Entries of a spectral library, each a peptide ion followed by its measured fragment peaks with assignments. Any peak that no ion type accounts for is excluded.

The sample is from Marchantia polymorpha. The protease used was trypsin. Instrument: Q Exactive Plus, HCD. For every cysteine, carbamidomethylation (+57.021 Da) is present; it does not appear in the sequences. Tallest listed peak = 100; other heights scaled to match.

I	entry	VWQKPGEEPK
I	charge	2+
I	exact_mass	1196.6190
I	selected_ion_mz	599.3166
mz	Height	label
101.071	20	imm. Q
129.102	47	y1-H2O
130.086	6	y1-NH3
147.112	15	y1
159.092	11	imm. W
244.165	64	y2
257.159	8	internal QK
258.160	45	a2
286.154	67	b2
315.145	20	internal WQ
412.221	5	internal KPGE
413.164	16	internal PGEE
414.214	10	b3
447.738	12	y8-H2O^2+
448.234	10	y8-NH3^2+
456.743	11	y8^2+
541.262	21	y5-H2O
549.780	52	y9^2+
656.325	100	y6
784.420	37	y7
894.465	12	y8-H2O
895.448	31	y8-NH3
912.475	42	y8
954.460	7	b8
ID confidence: high

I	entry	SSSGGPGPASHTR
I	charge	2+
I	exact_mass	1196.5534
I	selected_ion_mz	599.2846
mz	Height	label
127.086	4	internal GP-CO
145.061	3	internal SG
147.076	14	a2
155.081	8	internal GP
157.061	10	b2-H2O
175.071	16	b2
175.119	13	y1
184.071	2	internal SGG-H2O
202.083	6	internal SGG
212.102	4	internal GGP
244.093	11	b3-H2O
269.124	3	internal GGPG
276.167	13	y2
289.114	3	internal SSGG
299.135	2	internal SGGP
301.113	6	b4-H2O
319.124	2	b4
323.171	2	internal PGPA
334.677	22	y6^2+
358.135	9	b5-H2O
363.188	13	y7^2+
376.146	5	b5
402.711	5	y8-H2O^2+
403.203	2	y8-NH3^2+
411.714	100	y8^2+
413.226	14	y3
431.220	5	y9-H2O^2+
440.225	37	y9^2+
459.731	5	y10-H2O^2+
468.736	25	y10^2+
500.258	23	y4
503.246	11	y11-H2O^2+
512.255	37	y11^2+
530.223	2	b7
546.763	4	y12-H2O^2+
555.767	12	y12^2+
571.293	7	y5
590.278	21	parent-H2O^2+
650.335	2	y6-H2O
651.318	2	y6-NH3
668.347	53	y6
680.298	2	b9-H2O
698.308	2	b9
707.353	1	y7-H2O
725.369	33	y7
804.403	2	y8-H2O
805.392	3	y8-NH3
822.421	76	y8
879.442	22	y9
894.406	2	a11
922.398	3	b11
936.462	26	y10
1023.497	20	y11
ID confidence: high

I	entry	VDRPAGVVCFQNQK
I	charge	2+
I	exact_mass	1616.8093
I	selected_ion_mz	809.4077
mz	Height	label
101.071	19	imm. Q
112.087	7	imm. R-NH3
120.080	17	imm. F
129.102	29	y1-H2O
130.086	15	y1-NH3
147.113	33	y1
243.108	18	internal QN
257.159	9	y2-H2O
258.143	31	y2-NH3
275.171	19	y2
276.132	7	internal FQ
325.185	8	internal PAGV
354.176	7	b3-NH3
371.201	52	b3
372.186	16	y3-NH3
389.214	46	y3
436.164	7	internal CFQ
477.742	12	b9^2+
499.260	8	y4-H2O
500.247	10	y4-NH3
539.290	8	b5
615.305	9	b11^2+
664.337	18	y5
667.390	17	a7
672.330	17	b12^2+
693.852	13	y12-NH3^2+
695.381	34	b7
702.363	100	y12^2+
736.355	23	b13^2+
766.450	12	a8
794.454	58	b8
800.410	30	parent-H2O^2+
800.897	88	parent-NH3^2+
824.368	21	y6
923.442	13	y7
954.479	34	b9
1073.550	17	a10
1101.536	31	b10
1201.609	19	a11
1229.608	77	b11
1247.618	33	y11
1343.647	50	b12
1471.694	11	b13
1472.697	15	b13 isotope
ID confidence: fairly high